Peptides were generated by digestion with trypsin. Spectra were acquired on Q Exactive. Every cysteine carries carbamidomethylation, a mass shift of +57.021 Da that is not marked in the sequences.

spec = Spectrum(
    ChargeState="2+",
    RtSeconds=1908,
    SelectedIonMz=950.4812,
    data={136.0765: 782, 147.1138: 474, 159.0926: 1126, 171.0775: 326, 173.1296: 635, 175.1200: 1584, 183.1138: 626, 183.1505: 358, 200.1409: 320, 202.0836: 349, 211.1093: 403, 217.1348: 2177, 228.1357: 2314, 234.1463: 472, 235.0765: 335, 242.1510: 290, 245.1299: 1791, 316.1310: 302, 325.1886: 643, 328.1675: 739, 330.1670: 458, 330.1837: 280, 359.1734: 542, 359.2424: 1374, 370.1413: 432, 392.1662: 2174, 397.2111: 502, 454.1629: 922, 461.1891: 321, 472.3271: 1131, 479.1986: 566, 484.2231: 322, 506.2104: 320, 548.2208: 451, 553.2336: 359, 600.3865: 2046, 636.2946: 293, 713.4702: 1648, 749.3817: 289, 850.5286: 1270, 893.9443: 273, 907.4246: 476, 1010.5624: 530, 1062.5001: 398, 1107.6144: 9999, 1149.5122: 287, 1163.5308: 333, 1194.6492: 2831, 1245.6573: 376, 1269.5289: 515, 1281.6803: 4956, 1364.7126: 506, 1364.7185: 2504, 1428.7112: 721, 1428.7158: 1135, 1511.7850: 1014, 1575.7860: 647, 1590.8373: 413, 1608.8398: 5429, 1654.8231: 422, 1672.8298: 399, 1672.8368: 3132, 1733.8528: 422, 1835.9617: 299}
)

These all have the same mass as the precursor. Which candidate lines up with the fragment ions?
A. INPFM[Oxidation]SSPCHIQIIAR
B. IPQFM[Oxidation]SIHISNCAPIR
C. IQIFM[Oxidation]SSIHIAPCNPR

A - INPFM[Oxidation]SSPCHIQIIAR. The matched b and y ions number 17 for A, 2 for B and 3 for C.

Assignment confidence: 0.99
Peak labels: y(1) +R (175.1200); y(3) +IA (359.2424); y(4) +I (472.3271); y(5) +Q (600.3865); y(6) +I (713.4702); y(7) +H (850.5286); y(8) +C (1010.5624); y(9) +P (1107.6144); y(10) +S (1194.6492); y(11) +S (1281.6803); y(12) +M[Oxidation] (1428.7112); y(13) +F (1575.7860); y(14) +P (1672.8298); y(15)^2 +N (893.9443); b(2) +IN (228.1357); b(3) +P (325.1886); b(14) (1654.8231); y(12)-CH4SO (1364.7185); y(13)-CH4SO (1511.7850); y(14)-CH4SO (1608.8398); b(2)-NH3 (211.1093); a(2) (200.1409); int PF-CO (217.1348); int M[Oxidation]S (235.0765); int IQ (242.1510); int PF (245.1299); int NPF (359.1734); int PFM[Oxidation] (392.1662); int PFM[Oxidation]S (479.1986); int NPFM[Oxidation] (506.2104); int PCHIQ (636.2946); int PCHIQI (749.3817)